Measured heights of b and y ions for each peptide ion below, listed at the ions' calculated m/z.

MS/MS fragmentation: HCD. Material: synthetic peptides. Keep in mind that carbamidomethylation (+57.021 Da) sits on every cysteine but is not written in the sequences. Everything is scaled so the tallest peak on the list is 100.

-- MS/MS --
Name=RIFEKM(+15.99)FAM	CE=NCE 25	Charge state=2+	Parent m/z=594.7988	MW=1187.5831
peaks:
968.502 (int. 5) [b7],
821.434 (int. 27) [b6],
674.398 (int. 31) [b5],
643.294 (int. 5) [y5],
546.303 (int. 29) [b4],
520.273 (int. 100) [b8^2],
515.199 (int. 5) [y4],
484.755 (int. 46) [b7^2],
417.261 (int. 11) [b3],
411.221 (int. 10) [b6^2],
368.164 (int. 9) [y3],
270.192 (int. 7) [b2],
221.095 (int. 11) [y2],
150.058 (int. 10) [y1]

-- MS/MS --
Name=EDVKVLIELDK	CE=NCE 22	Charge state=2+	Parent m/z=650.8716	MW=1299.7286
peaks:
1154.630 (int. 9) [b10],
1056.666 (int. 4) [y9],
1039.603 (int. 4) [b9],
957.598 (int. 16) [y8],
926.519 (int. 6) [b8],
829.503 (int. 36) [y7],
797.477 (int. 7) [b7],
730.435 (int. 29) [y6],
684.393 (int. 8) [b6],
617.350 (int. 15) [y5],
586.350 (int. 14) [y10^2],
571.309 (int. 13) [b5],
528.837 (int. 100) [y9^2],
504.266 (int. 11) [y4],
479.303 (int. 8) [y8^2],
472.240 (int. 6) [b4],
375.224 (int. 10) [y3],
344.145 (int. 9) [b3],
262.140 (int. 13) [y2],
245.077 (int. 14) [b2],
147.113 (int. 14) [y1]

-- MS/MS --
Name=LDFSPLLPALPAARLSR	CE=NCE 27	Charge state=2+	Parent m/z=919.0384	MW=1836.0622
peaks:
1051.637 (int. 13) [y10],
804.983 (int. 100) [y15^2],
786.440 (int. 4) [b7],
731.449 (int. 1) [y14^2],
687.933 (int. 8) [y13^2],
673.356 (int. 2) [b6],
582.864 (int. 2) [y11^2],
526.322 (int. 2) [y10^2],
463.219 (int. 2) [b4],
175.119 (int. 2) [y1]